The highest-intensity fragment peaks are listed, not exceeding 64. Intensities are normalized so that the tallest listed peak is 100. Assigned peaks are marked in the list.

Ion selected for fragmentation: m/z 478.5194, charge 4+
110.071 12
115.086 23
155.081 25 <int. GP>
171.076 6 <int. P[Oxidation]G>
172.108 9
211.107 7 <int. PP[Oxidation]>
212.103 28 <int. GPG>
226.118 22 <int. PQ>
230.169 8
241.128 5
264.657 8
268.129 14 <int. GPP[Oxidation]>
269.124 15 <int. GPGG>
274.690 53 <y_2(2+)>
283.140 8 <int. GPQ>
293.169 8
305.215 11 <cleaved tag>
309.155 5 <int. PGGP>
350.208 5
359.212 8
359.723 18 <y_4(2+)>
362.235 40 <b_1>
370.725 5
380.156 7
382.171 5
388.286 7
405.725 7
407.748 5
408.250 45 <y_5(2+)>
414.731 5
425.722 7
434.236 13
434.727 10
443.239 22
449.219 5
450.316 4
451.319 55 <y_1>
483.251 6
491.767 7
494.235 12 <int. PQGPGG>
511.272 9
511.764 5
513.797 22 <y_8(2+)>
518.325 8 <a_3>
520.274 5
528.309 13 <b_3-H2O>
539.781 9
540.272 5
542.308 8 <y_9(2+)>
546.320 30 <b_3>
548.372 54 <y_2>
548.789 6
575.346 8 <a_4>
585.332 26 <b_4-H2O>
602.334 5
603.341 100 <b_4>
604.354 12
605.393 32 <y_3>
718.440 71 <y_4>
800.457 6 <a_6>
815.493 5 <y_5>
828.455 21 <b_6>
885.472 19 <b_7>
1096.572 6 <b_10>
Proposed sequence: [TMTpro]-GPSGPQGPGGPP[Oxidation]GPK[TMTpro] [0.90]
PTMs: a TMTpro tag on the N-terminus, oxidation on P12 and a TMTpro tag on K15 | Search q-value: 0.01 | Source protein: Collagen alpha-1(I) chain (COL1A1, P02452) | Location: 416-430 | Measured neutral mass: 1910.048 Da | Order not shown by the fragments: P2-S3, P5-Q6, P8-G10

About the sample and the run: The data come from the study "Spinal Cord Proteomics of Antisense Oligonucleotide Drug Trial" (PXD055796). This one is from Homo sapiens. Sample details: run type: fraction series; material: spinal cord tissue; extract: high-pH reversed-phase peptide fraction; fraction: 87. The proteins were cleaved with trypsin. The instrument in this experiment was Orbitrap Astral; ions were fragmented by HCD.